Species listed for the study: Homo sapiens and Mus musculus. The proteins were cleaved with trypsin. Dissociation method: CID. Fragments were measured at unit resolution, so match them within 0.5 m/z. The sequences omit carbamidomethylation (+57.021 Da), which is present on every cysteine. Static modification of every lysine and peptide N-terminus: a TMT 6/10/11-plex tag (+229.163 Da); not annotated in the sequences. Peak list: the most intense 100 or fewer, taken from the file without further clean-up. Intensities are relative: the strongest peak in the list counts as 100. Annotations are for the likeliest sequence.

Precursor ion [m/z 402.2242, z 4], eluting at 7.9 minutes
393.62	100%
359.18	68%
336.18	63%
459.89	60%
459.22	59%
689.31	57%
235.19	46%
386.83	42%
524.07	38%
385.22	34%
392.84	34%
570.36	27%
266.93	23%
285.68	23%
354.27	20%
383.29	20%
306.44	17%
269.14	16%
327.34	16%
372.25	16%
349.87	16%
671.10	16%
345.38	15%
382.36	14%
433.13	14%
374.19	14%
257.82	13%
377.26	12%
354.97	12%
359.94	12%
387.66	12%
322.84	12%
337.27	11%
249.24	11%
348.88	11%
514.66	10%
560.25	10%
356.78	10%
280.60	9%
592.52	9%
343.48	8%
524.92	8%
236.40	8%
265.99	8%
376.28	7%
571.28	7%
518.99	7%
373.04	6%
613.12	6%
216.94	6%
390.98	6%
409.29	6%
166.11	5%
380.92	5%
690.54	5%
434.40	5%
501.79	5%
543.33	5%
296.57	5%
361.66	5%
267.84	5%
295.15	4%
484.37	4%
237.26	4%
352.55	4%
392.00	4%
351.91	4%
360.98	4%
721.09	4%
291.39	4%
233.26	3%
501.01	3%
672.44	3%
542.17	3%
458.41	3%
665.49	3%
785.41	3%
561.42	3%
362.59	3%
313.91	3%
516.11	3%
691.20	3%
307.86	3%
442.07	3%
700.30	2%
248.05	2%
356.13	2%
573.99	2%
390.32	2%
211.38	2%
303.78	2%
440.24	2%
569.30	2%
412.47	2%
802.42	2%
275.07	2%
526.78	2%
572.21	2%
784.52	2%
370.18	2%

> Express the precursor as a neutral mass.
Computed: 1604.868 Da. Method: (m/z − 1.00728) × 4.

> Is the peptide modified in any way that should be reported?
None to report.

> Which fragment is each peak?
y5^3 = 269.14, y3^2 = 285.68, y7^3 = 349.87, y4^2 = 354.27, y1 = 376.28, b5-H2O^2 = 392.84, b2 or y6^2 = 459.22, y7^2 = 524.07, b3 = 560.25, b3 M+1 = 561.42, y3 = 570.36, y3 M+1 = 571.28, b4 = 689.31, b5 = 802.42

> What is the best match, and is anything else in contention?
DNTELPHHGK (99%)

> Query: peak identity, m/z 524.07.
The peak at m/z 524.07 is assigned to y7^2, which represents the last 7 residues (ELPHHGK), charge 2+.